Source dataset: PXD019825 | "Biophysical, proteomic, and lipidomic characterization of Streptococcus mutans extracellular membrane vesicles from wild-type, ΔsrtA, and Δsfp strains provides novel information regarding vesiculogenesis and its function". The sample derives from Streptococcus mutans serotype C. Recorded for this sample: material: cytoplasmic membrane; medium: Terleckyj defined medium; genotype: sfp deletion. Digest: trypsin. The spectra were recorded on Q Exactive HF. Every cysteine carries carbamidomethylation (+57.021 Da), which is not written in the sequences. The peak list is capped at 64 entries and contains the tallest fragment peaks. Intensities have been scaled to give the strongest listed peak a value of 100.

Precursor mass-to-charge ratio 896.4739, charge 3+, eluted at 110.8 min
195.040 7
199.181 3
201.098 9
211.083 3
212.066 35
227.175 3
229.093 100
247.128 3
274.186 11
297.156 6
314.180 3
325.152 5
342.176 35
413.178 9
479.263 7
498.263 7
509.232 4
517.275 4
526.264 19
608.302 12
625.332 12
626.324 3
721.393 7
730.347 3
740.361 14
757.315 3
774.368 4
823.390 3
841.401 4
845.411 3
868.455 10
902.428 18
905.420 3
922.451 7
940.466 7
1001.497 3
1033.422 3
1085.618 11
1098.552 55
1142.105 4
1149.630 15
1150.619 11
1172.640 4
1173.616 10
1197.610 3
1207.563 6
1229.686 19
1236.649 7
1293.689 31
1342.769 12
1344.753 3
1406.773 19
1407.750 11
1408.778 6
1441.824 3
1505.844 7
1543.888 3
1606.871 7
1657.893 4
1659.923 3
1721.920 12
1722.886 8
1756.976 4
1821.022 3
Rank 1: NNIPSNNLVDTVIGSPALFLEGM[Oxidation]KK (prob. 99%)
Mods: oxidation on M23
Formula: C118H195N31O38S
Calculated monoisotopic mass: 2686.4000 Da
Intensity explained: 63%
Cleavages seen: 14 of 24
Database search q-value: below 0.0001
Protein's organism: Streptococcus mutans
Neutral mass: 2686.400 Da
Order taken from the database: P4-S5, N6-V9, P16-L18, G22-K25
Fragment assignments: 201.098 a_2; 211.083 b_2-18; 212.066 b_2-17; 229.093 b_2; 314.180 a_3; 325.152 b_3-17; 342.176 b_3; 413.178 PSNN internal; 479.263 y_4; 498.263 a_5; 509.232 b_5-17; 526.264 b_5; 608.302 y_5; 625.332 PSNNLV internal; 721.393 y_6; 868.455 y_7; 1149.630 y_10; 1173.616 y_22^2; 1229.686 y_12-64; 1236.649 y_11; 1293.689 y_12; 1342.769 y_13-64; 1406.773 y_13; 1505.844 y_14; 1606.871 y_15; 1721.920 y_16; 1756.976 y_17-64
Probable second peptide in the scan: GYANPQVSGYLGVWVPVGAAADQDVR (3+, m/z 897.12): 274.186 y_2; 517.275 y_4; 730.347 b_7; 774.368 y_7; 845.411 y_8; 902.428 y_9; 1001.497 y_10; 1098.552 y_11; 1207.563 b_12